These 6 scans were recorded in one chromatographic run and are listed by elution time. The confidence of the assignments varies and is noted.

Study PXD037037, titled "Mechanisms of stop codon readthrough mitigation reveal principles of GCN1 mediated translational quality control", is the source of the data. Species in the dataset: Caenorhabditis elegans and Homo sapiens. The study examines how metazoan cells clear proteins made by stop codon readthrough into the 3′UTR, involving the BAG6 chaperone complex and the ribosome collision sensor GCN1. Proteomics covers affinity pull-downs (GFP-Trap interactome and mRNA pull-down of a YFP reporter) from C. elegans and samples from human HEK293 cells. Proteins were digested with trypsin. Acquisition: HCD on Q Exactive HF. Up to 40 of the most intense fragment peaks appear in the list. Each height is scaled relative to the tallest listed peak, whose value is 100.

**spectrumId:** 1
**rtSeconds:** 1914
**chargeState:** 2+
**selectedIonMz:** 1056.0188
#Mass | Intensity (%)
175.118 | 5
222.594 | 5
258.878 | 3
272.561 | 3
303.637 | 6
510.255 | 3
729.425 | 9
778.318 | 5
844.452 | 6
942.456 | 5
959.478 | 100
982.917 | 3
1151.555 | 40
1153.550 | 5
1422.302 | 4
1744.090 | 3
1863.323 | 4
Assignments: no assignments
Interpretation: none found

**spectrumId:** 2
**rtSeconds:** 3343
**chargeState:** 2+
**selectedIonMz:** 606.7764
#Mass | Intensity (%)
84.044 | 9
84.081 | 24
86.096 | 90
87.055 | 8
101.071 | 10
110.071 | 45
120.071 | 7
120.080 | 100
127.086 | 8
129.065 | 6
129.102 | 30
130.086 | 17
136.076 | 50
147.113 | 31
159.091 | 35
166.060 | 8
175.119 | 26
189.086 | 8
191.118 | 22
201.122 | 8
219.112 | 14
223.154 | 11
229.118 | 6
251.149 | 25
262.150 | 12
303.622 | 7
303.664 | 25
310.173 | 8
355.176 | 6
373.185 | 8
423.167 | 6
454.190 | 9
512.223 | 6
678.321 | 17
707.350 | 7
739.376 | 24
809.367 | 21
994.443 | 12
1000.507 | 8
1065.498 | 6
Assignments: no assignments
Interpretation: unknown

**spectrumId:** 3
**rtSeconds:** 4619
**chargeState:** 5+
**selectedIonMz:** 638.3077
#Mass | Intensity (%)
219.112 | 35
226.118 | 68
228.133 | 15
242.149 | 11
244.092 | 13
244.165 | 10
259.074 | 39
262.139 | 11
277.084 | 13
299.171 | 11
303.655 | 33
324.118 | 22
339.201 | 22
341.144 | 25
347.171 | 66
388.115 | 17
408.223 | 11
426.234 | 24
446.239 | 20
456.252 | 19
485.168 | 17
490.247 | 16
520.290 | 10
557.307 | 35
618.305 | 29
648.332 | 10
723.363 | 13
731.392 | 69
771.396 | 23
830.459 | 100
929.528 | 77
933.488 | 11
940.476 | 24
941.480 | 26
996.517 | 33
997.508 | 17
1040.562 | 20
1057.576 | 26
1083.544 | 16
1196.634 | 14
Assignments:
- y4, 456.25
- y5, 557.31
- y7, 771.40
- y9, 996.52
- y10, 1083.54
- y11, 1196.63
- b2, 277.08
- y9-NH3^2+, 490.25
- b2-H2O, 259.07
- b3-H2O, 388.12
- b4-H2O, 485.17
- PQL internal, 339.20
- PNE internal, 341.14
- SPQL internal, 426.23
Interpretation: EM[Oxidation]EPLGWIHTQPNESPQLSPQDVTTHAK with an M+1 precursor
ID confidence: probable
Bond coverage: 7 of 27
Protein match: Pre-mRNA-processing-splicing factor 8 (PRPF8, Q6P2Q9)
Order not fixed by the main ion series: E1-M2, E3-Q17, P20-Q21, D22-V23, T25-K28

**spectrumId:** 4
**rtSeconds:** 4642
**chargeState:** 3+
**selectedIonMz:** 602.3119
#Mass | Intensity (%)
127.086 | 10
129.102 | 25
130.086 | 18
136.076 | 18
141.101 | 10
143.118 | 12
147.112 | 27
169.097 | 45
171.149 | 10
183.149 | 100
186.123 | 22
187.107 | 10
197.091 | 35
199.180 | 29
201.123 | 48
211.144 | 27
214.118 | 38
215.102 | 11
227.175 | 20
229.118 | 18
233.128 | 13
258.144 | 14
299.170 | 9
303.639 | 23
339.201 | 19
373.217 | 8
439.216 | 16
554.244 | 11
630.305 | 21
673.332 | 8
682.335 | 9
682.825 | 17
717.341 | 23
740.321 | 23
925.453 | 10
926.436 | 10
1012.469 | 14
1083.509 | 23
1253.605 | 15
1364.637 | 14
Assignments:
- y1, 147.11
- y3, 439.22
- y4, 554.24
- y5, 740.32
- y7, 1012.47
- y8, 1083.51
- y10, 1253.61
- b2, 214.12
- y1-H2O, 129.10
- y1-NH3, 130.09
- y2-H2O, 258.14
- y11-NH3, 1364.64
- y11-H2O^2+, 682.34
- y11-NH3^2+, 682.83
- b2-NH3, 197.09
- a2, 186.12
- IQG internal, 299.17
- PIQ internal, 339.20
- Y immonium, 136.08
Interpretation: VNPIQGLASK[Carbamidomethyl]WDYEK
ID confidence: favoured

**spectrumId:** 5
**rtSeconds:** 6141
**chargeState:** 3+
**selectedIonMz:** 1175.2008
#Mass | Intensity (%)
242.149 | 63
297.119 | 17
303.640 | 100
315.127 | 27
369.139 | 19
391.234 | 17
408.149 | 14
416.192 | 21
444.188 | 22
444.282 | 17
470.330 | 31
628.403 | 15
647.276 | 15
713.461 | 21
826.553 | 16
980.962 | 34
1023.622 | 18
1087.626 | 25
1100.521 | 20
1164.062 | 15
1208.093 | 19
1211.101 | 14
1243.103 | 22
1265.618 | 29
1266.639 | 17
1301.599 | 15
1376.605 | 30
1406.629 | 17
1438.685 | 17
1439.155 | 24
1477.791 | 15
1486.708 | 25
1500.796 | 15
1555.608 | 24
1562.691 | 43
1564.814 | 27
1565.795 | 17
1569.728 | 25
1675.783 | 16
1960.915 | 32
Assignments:
- y4, 470.33
- y6, 713.46
- y7, 826.55
- y9, 1087.63
- y12, 1477.79
- y13, 1564.81
- y18^2+, 1100.52
- y20^2+, 1208.09
- y24^2+, 1439.16
- y27^2+, 1569.73
- b3, 315.13
- b7, 647.28
- y9-CH4SO, 1023.62
- b3-H2O, 297.12
- b4-NH3, 369.14
Interpretation: GQEAGGFFEDASQYDEN[Deamidated]LSFQDM[Oxidation]NLSRPLLK
ID confidence: uncertain
Other contenders: GQEAGGFFEDASQYDENLSFQDM[Oxidation]NLSRPLLK with an M+1 precursor (outside chance); GQEAGGFFEDASQ[Deamidated]YDENLSFQDM[Oxidation]NLSRPLLK (outside chance); GQEAGGFFEDASQYDENLSFQ[Deamidated]DM[Oxidation]NLSRPLLK (outside chance)

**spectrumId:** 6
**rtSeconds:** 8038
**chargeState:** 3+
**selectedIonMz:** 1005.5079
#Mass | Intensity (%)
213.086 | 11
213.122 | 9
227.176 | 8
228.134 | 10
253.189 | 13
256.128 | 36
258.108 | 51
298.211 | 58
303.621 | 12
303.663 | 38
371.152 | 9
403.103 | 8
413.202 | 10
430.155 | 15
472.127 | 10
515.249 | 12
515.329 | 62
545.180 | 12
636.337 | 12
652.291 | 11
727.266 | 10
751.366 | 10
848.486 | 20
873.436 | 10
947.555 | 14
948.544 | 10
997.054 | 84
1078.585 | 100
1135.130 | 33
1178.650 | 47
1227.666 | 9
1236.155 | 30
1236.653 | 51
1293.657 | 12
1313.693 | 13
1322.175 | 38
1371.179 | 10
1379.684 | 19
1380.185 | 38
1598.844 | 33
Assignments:
- y4, 515.33
- y7, 873.44
- y10^2+, 636.34
- y16^2+, 948.54
- y17^2+, 997.05
- y18^2+, 1078.59
- y19^2+, 1135.13
- y20^2+, 1178.65
- y21^2+, 1236.16
- y22^2+, 1293.66
- y23^2+, 1322.18
- y24^2+, 1379.68
- y21-NH3^2+, 1227.67
- y24-NH3^2+, 1371.18
- LI internal, 227.18
- VQ internal, 228.13
- y21^2+ isotope, 1236.65
- y24^2+ isotope, 1380.19
Interpretation: AAGGDGDDSLYPIAVLIDELRNEDVQLR
ID confidence: probable
Bond coverage: 12 of 27
Protein match: Serine/threonine-protein phosphatase 2A 65 kDa regulatory subunit A beta isoform (PPP2R1B, P30154)
Order not fixed by the main ion series: A1-G4, I13-D18, E19-R21, N22-D24, V25-R28